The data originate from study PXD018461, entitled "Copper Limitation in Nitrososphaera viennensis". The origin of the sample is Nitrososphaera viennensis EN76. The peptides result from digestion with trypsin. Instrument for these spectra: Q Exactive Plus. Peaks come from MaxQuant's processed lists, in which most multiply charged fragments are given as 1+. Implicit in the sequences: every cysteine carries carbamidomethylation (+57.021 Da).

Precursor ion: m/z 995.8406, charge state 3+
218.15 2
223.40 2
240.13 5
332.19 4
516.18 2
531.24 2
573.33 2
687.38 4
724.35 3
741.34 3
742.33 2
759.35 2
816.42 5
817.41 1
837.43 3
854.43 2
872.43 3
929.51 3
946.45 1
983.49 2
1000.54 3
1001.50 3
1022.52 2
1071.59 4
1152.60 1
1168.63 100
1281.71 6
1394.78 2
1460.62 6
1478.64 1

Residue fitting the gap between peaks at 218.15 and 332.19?
The interval measures 114.04 and matches asparagine (N), residue mass 114.04.

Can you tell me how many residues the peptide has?
The peptide has 27 residues.

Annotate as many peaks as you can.
1168.63 y11 | 1281.71 y12 | 1460.62 b13-H2O | 816.42 y7 | 240.13 int(PAA) | 332.19 y3 | 1071.59 y10 | 687.38 y6 | 1000.54 y9 | 872.43 b8 | 741.34 b7-H2O | 929.51 y8 | 573.33 y5 | 742.33 b7-NH3 | 759.35 b7 | 854.43 b8-H2O | 218.15 y2 | 531.24 b5 | 1478.64 b13

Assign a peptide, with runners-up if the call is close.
{"SISNEDLLETDCTILIPAALENQINAK": "99%"}

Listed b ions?
b5, b7, b8 and b13.

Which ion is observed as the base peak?
The peak at m/z 1168.63 comes from y11, that is, the last 11 residues (PAALENQINAK), charge 1+.

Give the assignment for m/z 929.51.
The peak at m/z 929.51 belongs to y8, i.e. the last 8 residues (LENQINAK), charge 1+.

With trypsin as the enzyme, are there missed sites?
No.